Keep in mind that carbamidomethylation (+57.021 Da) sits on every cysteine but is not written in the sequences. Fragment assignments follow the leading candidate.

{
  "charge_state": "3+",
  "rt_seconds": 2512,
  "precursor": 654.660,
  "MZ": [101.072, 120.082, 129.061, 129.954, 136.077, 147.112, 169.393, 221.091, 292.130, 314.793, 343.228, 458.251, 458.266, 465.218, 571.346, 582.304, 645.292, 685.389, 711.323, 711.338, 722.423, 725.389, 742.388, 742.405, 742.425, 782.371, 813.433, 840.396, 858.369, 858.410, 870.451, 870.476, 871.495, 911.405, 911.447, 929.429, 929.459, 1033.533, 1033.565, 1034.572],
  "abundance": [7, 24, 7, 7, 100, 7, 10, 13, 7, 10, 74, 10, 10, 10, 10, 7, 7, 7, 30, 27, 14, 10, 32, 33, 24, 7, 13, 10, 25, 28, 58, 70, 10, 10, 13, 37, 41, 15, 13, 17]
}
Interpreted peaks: y1 = 147.112; y3 = 343.228; y4 = 458.266; y5 = 571.346; y6 = 685.389; y7 = 742.405; y8 = 813.433; y9 = 870.476; y10 = 1033.533; b5 = 582.304; b6 = 711.323; b7 = 858.410; b8 = 929.429; b8(2+) = 465.218; y7-17 = 725.389; y15-17(2+) = 782.371; b7-18 = 840.396; b8-18 = 911.405; int. YG = 221.091; int. AYG = 292.130; int. PEAEFA = 645.292; imm. F = 120.082; imm. Y = 136.077
Candidates, best first:
1. (ac)-KNPEAEFAYGAGNIDPVK [more likely than not]
Precursor neutral mass: 1960.958 Da

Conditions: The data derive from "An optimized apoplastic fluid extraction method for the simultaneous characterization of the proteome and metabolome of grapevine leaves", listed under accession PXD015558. Species: Vitis vinifera. Experimental condition: material: leaf apoplastic fluid; extract: apoplastic proteins, methanol/ammonium acetate precipitated, in-gel trypsin digest. The proteins underwent trypsin digestion. Acquisition was done on TripleTOF 6600.